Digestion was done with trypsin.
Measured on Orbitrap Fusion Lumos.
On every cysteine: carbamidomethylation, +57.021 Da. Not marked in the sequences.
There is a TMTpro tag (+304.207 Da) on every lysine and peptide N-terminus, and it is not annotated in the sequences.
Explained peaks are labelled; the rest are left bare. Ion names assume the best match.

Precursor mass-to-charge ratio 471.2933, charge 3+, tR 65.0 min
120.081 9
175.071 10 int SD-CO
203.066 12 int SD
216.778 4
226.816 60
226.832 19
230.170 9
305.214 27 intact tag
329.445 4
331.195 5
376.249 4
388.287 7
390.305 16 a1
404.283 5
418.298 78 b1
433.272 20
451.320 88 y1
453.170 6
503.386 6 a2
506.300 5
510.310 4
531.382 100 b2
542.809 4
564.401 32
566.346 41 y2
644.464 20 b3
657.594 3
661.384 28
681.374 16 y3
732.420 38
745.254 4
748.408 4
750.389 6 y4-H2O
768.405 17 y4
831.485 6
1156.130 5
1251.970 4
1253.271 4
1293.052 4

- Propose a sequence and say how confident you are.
  1. IILSDDK	0.99

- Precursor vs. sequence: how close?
  The m/z should be 471.2933 in theory, so the error is +0.1 ppm.

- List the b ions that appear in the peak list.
  b1, b2 and b3.

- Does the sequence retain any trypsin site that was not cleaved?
  No missed cleavages.